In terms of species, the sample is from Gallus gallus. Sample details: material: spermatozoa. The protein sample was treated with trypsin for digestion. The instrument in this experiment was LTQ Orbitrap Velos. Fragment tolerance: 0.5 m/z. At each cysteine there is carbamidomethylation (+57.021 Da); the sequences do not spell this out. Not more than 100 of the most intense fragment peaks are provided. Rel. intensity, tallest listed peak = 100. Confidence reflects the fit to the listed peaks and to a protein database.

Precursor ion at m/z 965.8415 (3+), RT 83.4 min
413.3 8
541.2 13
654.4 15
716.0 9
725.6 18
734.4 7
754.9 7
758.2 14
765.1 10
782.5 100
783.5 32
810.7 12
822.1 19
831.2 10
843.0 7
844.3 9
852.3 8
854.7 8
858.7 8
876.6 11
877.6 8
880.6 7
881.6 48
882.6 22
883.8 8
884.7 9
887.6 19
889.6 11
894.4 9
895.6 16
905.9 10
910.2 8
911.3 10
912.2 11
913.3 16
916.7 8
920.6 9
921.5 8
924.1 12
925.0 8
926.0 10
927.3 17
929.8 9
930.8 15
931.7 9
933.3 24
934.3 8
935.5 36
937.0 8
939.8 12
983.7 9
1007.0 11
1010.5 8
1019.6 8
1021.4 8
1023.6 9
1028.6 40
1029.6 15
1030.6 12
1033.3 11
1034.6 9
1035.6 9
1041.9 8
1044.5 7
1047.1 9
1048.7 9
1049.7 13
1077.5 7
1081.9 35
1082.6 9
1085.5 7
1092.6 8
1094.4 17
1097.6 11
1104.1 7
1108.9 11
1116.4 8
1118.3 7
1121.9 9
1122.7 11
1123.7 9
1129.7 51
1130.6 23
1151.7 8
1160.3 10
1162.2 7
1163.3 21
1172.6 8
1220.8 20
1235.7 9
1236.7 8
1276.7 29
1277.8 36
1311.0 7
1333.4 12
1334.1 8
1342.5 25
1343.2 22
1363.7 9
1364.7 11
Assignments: 413.3 (y(3) +HTR); 541.2 (y(4) +Q); 654.4 (y(5) +L); 725.6 (y(6) +A); 782.5 (y(7) +G); 881.6 (y(8) +V); 1028.6 (y(9) +F); 1129.7 (y(10) +T); 1276.7 (y(11) +F); 831.2 (y(14)^2 +QQQ); 887.6 (y(15)^2 +L); 1081.9 (y(18)^2 +KLF); 1163.3 (y(19)^2 +Y); 1277.8 (y(21)^2 +DN); 1342.5 (y(22)^2 +E); 734.4 (b(6)); 1122.7 (b(9) +KLF); 1235.7 (b(10) +L); 810.7 (b(13)^2 +QQQ); 1121.9 (b(19)^2); 1311.0 (b(22)^2 +LQH); 783.5 (y(7) iso1); 882.6 (y(8) iso1); 1029.6 (y(9) iso1); 1123.7 (b(9) iso1); 1130.6 (y(10) iso1); 1236.7 (b(10) iso1)
Ranking:
  VIEDNYKLFLQQQFTFVGALQHTR (prob. 0.99)
Modifications: none | Formula: C134H203N35O37 | Calculated mass: 2894.5079 Da | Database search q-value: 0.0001 | Protein match: Sperm acrosome associated 9 (SPACA9, A0A8V1AHR8) | Position in protein: 10-33 | Organism: Gallus gallus | Order not fixed by the main ion series: V1-I2, D4-N5, K7-F9, T23-R24